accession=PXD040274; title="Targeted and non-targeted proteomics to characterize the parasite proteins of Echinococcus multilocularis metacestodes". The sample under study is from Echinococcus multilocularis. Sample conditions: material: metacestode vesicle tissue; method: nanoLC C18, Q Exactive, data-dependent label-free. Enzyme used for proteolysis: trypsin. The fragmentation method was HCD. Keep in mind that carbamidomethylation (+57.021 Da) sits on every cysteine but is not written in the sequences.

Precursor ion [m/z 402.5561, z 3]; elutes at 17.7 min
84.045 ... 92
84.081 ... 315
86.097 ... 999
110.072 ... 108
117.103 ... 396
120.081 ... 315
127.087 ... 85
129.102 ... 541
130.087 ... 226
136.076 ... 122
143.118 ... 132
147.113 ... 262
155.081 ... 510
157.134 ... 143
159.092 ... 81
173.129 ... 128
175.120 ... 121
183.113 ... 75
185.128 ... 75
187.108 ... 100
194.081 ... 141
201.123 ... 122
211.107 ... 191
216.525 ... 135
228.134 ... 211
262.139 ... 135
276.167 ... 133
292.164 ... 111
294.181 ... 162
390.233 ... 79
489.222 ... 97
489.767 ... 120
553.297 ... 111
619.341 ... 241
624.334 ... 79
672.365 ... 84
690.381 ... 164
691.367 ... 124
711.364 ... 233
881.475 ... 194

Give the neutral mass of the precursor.
Neutral mass = 3 × (m/z − 1.00728) = 1204.646 Da.

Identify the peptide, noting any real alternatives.
1. VQPGISAYKDK 0.99

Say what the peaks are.
86.097 Imm-L/I; 129.102 y1-18; 84.081 Imm-K-17; 147.113 y1; 711.364 y6; 130.087 y1-17; 228.134 b2; 881.475 y8; 211.107 b2-17; 262.139 y2; 136.076 Imm-Y; 489.767 y9^2+; 553.297 y4; 187.108 y3-17^2+; 84.045 Imm-Q-17; 390.233 y3; 624.334 y5

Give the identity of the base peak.
The ion observed at m/z 86.097 is Imm-L/I. It represents the immonium ion of leucine or isoleucine.

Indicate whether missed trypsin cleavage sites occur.
Missed cleavages: 1; C-terminal to K9.

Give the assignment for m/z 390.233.
That's y3 at m/z 390.233, in other words the last 3 residues (KDK), charge 1+.

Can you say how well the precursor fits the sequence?
With a calculated m/z of 402.5557, the error comes to +1.1 ppm.